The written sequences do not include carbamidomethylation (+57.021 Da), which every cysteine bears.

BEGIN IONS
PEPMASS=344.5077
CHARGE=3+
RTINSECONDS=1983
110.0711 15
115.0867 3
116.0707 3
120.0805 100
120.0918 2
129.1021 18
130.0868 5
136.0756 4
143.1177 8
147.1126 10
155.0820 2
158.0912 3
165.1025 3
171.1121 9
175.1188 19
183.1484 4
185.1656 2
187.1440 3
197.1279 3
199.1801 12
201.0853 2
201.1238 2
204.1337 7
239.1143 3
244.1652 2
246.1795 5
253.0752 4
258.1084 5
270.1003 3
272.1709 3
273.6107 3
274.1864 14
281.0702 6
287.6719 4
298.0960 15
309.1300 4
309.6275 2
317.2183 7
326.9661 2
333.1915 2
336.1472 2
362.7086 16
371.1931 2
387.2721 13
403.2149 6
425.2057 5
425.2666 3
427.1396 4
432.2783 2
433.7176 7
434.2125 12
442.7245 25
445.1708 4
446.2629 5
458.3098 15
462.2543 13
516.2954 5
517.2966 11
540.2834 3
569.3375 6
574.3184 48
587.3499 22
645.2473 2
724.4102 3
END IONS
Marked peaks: 175.1188 -> y1 +R | 274.1864 -> y2 +V | 387.2721 -> y3 +L | 458.3098 -> y4 +A | 587.3499 -> y5 +E | 724.4102 -> y6 +H | 362.7086 -> y6^2+ | 442.7245 -> y7^2+ +C | 445.1708 -> b3 +FCH | 645.2473 -> b5 +EA | 158.0912 -> y1-17 | 569.3375 -> y5-18 | 433.7176 -> y7-18^2+ | 434.2125 -> y7-17^2+ | 201.0853 -> int(EA) | 270.1003 -> int(CH-28) | 298.0960 -> int(CH) | 427.1396 -> int(CHE) | 110.0711 -> Imm-H | 120.0805 -> Imm-F
Top hit: FCHEALVR
Confidence: 99%
Lower-ranked matches: none
PTMs: only the fixed ones | Elemental formula: C45H70N14O12S | Calculated mass: 1030.5018 Da | Precursor mass error: -0.5 ppm | Share of listed intensity explained: 54% | Bonds covered: 7 of 7 | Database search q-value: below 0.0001 | Observed mass: 1030.501 Da | Order not fixed by the main ion series: none
Probable co-eluting peptide: LGAELGK (2+), giving 147.1126 -> y1 | 171.1121 -> b2 | 204.1337 -> y2 | 317.2183 -> y3 | 371.1931 -> b4 | 446.2629 -> y4 | 517.2966 -> y5 | 574.3184 -> y6

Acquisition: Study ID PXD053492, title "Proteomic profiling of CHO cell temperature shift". Sample species: Cricetulus griseus. Recorded for this sample: strain: CHO-K1 (monoclonal antibody producing); material: cells; medium: SFM-II; treatment: 37 °C (no shift). Peptides were generated by digestion with trypsin. Instrument used: Orbitrap Eclipse. Fragmentation used: HCD.